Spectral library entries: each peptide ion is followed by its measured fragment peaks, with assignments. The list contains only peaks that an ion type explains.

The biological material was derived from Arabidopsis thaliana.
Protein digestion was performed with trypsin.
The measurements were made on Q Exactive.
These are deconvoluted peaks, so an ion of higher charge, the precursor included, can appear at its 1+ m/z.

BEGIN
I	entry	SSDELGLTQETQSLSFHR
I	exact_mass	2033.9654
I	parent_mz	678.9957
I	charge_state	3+
[975.500,100] (y8)
[1104.541,78] (y9)
[874.453,67] (y7)
[746.389,63] (y6)
[245.076,60] (internal-DE)
[175.118,56] (y1)
[752.387,51] (y13++)
[667.327,49] (y11++)
[1232.601,48] (y10)
[546.281,47] (y4)
[419.140,44] (b4)
[230.113,42] (internal-TQ)
[272.087,38] (b3-H2O)
[290.098,33] (b3)
[659.366,26] (y5)
[608.293,26] (y10-NH3++)
[1333.641,22] (y11)
[147.076,22] (a2)
[175.071,22] (b2)
[171.112,21] (internal-LG)
[743.379,19] (y13-H2O++)
[157.061,18] (b2-H2O)
[359.158,16] (internal-TQE)
[332.109,16] (internal-SDE)
[1086.527,15] (y9-H2O)
[243.134,15] (internal-EL)
[143.118,14] (internal-LG-CO)
[215.139,14] (internal-LT)
[459.249,14] (y3)
[187.143,13] (internal-LT-CO)
[201.123,12] (internal-SL)
[358.161,12] (internal-DEL)
[203.066,12] (internal-SD)
[217.080,11] (internal-DE-CO)
[312.179,10] (y2)
[808.930,10] (y14++)
[673.315,9] (precursor-NH3+++)
[258.108,9] (internal-QE)
[183.113,8] (internal-SL-H2O)
END
Est. probability: 0.99